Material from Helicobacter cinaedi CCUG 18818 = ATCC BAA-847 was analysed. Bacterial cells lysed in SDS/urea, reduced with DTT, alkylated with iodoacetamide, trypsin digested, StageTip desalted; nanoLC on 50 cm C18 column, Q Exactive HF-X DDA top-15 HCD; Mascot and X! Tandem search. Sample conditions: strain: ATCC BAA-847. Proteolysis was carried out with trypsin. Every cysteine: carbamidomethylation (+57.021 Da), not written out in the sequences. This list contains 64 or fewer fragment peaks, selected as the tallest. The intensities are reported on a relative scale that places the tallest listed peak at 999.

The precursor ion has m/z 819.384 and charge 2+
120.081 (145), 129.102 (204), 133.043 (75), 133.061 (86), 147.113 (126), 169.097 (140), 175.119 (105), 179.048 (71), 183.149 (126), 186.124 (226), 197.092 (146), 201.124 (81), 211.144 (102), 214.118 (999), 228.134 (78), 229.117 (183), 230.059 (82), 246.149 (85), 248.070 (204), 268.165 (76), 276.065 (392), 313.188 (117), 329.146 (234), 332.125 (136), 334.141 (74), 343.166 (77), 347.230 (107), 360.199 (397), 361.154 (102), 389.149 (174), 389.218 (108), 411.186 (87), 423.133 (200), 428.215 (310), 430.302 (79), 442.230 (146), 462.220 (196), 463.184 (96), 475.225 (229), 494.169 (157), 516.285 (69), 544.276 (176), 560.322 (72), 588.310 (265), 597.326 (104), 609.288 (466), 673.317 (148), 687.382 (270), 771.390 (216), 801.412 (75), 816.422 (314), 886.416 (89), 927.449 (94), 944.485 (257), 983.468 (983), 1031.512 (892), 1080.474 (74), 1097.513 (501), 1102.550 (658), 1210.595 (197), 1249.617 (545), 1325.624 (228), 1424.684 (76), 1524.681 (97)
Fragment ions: y9+ at 1031.512, y10+ at 1102.550, y11+ at 1249.617, y3+ at 360.199, y7+ at 816.422, y6+ at 687.382, y5+ at 588.310, y8+ at 944.485, y4+ at 475.225, internal-N[Deamidated]CF at 423.133, b2+ at 229.117, b3+ at 389.149, internal-N[Deamidated]CFA at 494.169, internal-VIDN at 442.230, F immonium at 120.081, y1+ at 175.119, a3+ at 361.154, y13+ at 1524.681, y8-NH3+ at 927.449, a2+ at 201.124, C(cam) immonium at 133.043
Proposed sequence: IN[Deamidated]CFASQEVIDNAR
Confidence: very high, 99%
PTMs: deamidation on N2
Elemental formula: C68H108N20O25S
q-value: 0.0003
Neutral mass: 1636.753 Da
Residues the ladder does not order: N12-A13